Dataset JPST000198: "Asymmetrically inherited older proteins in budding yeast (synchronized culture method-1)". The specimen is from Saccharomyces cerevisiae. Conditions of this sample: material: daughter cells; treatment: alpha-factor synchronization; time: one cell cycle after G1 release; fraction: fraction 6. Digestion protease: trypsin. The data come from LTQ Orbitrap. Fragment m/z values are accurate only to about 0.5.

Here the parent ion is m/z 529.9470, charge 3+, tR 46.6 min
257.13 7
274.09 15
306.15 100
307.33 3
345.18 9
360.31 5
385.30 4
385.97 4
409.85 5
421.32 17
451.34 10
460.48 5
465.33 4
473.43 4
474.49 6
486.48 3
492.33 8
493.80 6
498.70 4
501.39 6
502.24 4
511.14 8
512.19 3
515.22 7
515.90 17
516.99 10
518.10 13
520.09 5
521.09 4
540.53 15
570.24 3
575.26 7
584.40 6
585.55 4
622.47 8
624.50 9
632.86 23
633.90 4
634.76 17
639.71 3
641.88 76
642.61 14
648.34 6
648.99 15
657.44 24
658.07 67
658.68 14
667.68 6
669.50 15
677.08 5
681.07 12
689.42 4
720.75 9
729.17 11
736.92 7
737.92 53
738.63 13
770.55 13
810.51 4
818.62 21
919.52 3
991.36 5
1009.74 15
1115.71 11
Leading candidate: IC[Carbamidomethyl]AK[Label:13C(6)]PLETELDMR[Label:13C(6)]
Match confidence: firm, 99%
Calculated mass: 1586.8199 Da | Error: -0.5 ppm | Backbone bonds with an ion: 7 of 12 | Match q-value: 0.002 | From protein: ADP-ribosylation factor guanine nucleotide-exchange factor SEC7 (SEC7, P11075)
Explained peaks:
345.18  b3 or b6(2+)
385.97  y6(2+)
409.85  b7(2+)
451.34  b8-18(2+) or a4
460.48  b8(2+)
515.90  b9-18(2+)
540.53  y4
622.47  y10(2+)
648.99  y11-18(2+)
658.07  y11(2+)
669.50  y5
689.42  b6
729.17  y12-18(2+)
737.92  y12(2+)
770.55  y6
818.62  b7
919.52  b8